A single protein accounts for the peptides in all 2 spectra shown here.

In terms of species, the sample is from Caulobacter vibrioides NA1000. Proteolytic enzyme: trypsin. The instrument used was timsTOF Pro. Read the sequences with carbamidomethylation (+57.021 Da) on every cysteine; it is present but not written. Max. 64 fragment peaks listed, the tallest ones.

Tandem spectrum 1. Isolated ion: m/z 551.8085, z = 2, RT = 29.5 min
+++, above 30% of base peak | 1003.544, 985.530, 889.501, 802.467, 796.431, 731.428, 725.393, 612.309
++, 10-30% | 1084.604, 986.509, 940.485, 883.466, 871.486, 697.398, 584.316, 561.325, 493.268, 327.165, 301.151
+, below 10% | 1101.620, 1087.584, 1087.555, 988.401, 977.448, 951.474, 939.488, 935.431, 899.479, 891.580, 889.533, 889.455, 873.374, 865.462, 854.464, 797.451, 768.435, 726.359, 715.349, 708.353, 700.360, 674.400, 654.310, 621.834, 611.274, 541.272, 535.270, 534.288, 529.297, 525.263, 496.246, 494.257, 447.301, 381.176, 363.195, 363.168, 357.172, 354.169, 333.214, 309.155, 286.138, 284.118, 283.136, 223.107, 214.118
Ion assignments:
- 333.21: y(3)
- 561.33: y(5)
- 731.43: y(7)
- 802.47: y(8)
- 889.50: y(9)
- 1003.54: y(10)
- 214.12: b(2)
- 301.15: b(3)
- 871.49: y(9)-H2O
- 985.53: y(10)-H2O
- 986.51: y(10)-NH3
- 493.27: y(10)-H2O++
- 525.26: b(6)-NH3
- 939.49: b(10)-NH3
- 286.14: GLD internal
Shortlist:
1. VNSAGLDLSVK - 0.99

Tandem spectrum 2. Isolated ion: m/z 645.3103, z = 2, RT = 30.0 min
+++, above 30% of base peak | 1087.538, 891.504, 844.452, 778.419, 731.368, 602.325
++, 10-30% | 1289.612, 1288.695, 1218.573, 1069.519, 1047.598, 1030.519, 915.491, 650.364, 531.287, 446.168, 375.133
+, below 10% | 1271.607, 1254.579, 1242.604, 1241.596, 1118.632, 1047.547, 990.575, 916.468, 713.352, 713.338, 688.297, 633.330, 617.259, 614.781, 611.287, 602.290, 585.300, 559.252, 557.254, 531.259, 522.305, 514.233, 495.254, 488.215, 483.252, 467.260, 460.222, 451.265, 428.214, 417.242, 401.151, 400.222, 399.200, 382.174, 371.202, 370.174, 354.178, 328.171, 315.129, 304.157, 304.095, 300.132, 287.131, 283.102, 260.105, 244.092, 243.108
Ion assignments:
- 304.16: y(2)
- 417.24: y(3)
- 531.29: y(4)
- 602.33: y(5)
- 731.37: y(6)
- 844.45: y(7)
- 915.49: y(8)
- 1030.52: y(9)
- 1087.54: y(10)
- 1218.57: y(11)
- 260.11: b(3)
- 375.13: b(4)
- 446.17: b(5)
- 559.25: b(6)
- 688.30: b(7)
- 287.13: y(2)-NH3
- 400.22: y(3)-NH3
- 585.30: y(5)-NH3
- 713.35: y(6)-H2O
- 1069.52: y(10)-H2O
- 531.26: a(6)
- 1289.61: p
- 244.09: GDA internal
- 304.10: MGD internal
- 315.13: EAN internal
- 428.21: LEAN internal
Shortlist:
1. AMGDALEANIER - 0.99
Apparently also in the isolation window: NGAGVIQQAYLR/2 at m/z 645.35, with b(3) 243.11, b(4) 300.13, b(5) 399.20, y(3) 451.27, y(4) 522.31, y(5) 650.36, y(6) 778.42, y(7) 891.50, y(8) 990.58, y(9) 1047.60, y(10) 1118.63

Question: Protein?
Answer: Bifunctional protein PutA (putA, A0A0H3C5Q1).

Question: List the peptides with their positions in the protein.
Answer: VNSAGLDLSVK (512-522), AMGDALEANIER (608-619).

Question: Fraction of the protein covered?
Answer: They cover 2% of the protein, 23 of its 1029 residues.